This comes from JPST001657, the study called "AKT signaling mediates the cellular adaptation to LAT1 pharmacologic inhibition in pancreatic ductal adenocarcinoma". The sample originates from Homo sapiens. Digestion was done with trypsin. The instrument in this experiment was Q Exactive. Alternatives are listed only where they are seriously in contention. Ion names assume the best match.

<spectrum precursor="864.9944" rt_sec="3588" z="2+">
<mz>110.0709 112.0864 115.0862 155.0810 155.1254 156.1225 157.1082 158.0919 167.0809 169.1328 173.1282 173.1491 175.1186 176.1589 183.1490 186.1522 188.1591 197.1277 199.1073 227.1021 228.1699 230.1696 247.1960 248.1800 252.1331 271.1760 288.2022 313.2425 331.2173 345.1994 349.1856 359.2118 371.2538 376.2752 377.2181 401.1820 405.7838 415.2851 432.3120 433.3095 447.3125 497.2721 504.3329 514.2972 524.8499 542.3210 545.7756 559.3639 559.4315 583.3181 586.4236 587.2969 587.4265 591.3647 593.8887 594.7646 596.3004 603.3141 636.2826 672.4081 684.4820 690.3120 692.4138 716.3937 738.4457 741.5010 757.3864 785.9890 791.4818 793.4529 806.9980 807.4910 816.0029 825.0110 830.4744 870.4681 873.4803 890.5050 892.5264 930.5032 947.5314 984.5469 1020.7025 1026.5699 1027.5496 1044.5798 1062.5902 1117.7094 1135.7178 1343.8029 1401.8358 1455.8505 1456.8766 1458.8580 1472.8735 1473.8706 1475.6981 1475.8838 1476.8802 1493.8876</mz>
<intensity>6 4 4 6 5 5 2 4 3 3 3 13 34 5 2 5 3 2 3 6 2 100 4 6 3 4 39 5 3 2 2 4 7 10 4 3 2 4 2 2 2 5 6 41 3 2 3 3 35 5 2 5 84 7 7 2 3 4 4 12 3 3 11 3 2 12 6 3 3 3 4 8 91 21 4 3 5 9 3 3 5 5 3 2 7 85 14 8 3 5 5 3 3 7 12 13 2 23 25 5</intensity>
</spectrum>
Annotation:
175.12,y1 +R
288.20,y2 +I
514.30,y4 +PE
587.43,b1 +(tmt)-K(tmt)
684.48,b2 +P
741.50,b3 +G
524.85,b6++ +PPL
157.11,y1-H2O
158.09,y1-NH3
271.18,y2-NH3
497.27,y4-NH3
583.32,y5-H3PO4
793.45,y7-H3PO4
890.51,y8-H3PO4
947.53,y9-H3PO4
1044.58,y10-H3PO4
1117.71,b7-H3PO4
559.36,b7-H3PO4++
1343.80,b9-H3PO4
672.41,b9-H3PO4++
559.43,a1
816.00,prec-H3PO4++
155.08,PG internal
199.11,PE-CO internal
227.10,PE internal
252.13,PGP internal
349.19,PGPP internal
112.09,imm R-NH3
230.17,tag ion
Top candidate: (tmt)-K(tmt)PGPPLS(ph)PEIR, secure, 99%
PTMs: a TMT 6/10/11-plex tag on the N-terminus, a TMT 6/10/11-plex tag on K1 and phosphorylation on S7
Chemical formula: C70[13C]8H132N17[15N]2O22P
Calculated mass: 1727.9741 Da
Share of listed intensity explained: 61%